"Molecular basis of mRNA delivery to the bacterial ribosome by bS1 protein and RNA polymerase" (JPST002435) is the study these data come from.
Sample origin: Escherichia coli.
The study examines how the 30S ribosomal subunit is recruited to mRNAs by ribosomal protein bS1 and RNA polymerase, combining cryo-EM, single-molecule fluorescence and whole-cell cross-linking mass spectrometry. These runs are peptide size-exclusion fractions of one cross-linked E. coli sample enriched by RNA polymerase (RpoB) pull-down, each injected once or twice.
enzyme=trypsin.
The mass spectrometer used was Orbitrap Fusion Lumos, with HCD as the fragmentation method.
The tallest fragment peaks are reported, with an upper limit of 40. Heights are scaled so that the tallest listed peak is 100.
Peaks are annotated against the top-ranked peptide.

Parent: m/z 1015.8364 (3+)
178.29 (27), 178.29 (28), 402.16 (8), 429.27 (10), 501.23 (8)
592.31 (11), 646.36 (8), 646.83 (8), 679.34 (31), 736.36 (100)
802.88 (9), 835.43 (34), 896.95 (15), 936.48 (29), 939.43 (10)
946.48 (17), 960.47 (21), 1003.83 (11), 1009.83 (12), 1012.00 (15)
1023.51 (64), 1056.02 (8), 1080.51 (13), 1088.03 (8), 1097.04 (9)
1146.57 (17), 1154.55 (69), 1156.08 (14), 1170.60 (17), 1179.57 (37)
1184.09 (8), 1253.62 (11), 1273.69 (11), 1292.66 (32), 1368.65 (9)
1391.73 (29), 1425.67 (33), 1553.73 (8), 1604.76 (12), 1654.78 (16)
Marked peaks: y5 (592.31) | y6 (679.34) | y7 (736.36) | y8 (835.43) | y9 (936.48) | y10 (1023.51) | y11 (1154.55) | y12 (1253.62) | y13 (1368.65) | y14 (1425.67) | y15 (1553.73) | y16 (1654.78) | b10 (1080.51) | b11 (1179.57) | b12 (1292.66) | b12²⁺ (646.83) | b13 (1391.73) | b17²⁺ (896.95) | b18²⁺ (946.48) | b19²⁺ (1012.00) | b23²⁺ (1184.09) | b21-H2O²⁺ (1097.04) | b22-H2O²⁺ (1146.57) | p-H2O³⁺ (1009.83) | TQGD internal (402.16)
ID: DKGYLMSGDLVIVTQGDVMSTVGSTNTTR
Posterior probability: 0.99
Theoretical neutral mass: 3044.4795 Da | Error: +2.6 ppm | Matched intensity: 76% | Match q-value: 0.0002 | Protein: Pyruvate kinase II (pykA, P21599) | Precursor neutral mass: 3044.487 Da